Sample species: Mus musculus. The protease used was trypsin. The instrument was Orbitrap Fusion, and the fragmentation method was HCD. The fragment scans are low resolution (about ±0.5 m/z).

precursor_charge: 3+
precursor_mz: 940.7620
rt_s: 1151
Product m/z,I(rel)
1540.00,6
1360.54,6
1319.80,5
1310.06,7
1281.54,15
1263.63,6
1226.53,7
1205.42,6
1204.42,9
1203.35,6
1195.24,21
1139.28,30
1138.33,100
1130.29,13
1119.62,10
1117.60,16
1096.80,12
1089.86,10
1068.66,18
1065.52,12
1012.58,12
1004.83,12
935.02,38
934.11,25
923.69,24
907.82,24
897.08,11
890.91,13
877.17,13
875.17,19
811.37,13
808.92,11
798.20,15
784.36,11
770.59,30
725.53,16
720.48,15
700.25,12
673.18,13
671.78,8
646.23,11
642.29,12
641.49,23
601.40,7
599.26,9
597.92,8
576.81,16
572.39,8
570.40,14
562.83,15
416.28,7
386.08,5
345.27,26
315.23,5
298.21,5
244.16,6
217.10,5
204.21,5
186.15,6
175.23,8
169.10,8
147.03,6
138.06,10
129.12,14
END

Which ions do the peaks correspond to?
147.03 is y(1) +K; 345.27 is y(3) +PT; 570.40 is y(5) +PQ; 1068.66 is y(10); 1226.53 is y(12) +SA; 770.59 is y(15)++ +PSE; 1096.80 is y(21)++; 217.10 is b(2) +TD; 315.23 is b(6)++; 700.25 is b(7) +A; 576.81 is b(11)++; 1281.54 is b(12) +E; 641.49 is b(12)++; 798.20 is b(15)++ +PSE; 877.17 is b(17)++ +SA; 129.12 is y(1)-H2O; 1263.63 is b(12)-H2O; 1004.83 is y(19)++ or b(20)++; 935.02 is prec-H2O+++

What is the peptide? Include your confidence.
  TDSGMHALMAHEPSESAGAQQNPQPTK 0.99

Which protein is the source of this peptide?
Protein phosphatase Slingshot homolog 2 (Ssh2, Q5SW75), residues 1295 to 1321.

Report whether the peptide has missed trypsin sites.
Zero missed sites.

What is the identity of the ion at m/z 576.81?
The annotation at m/z 576.81 is b(11)++, which stands for the first 11 residues (TDSGMHALMAH), charge 2+.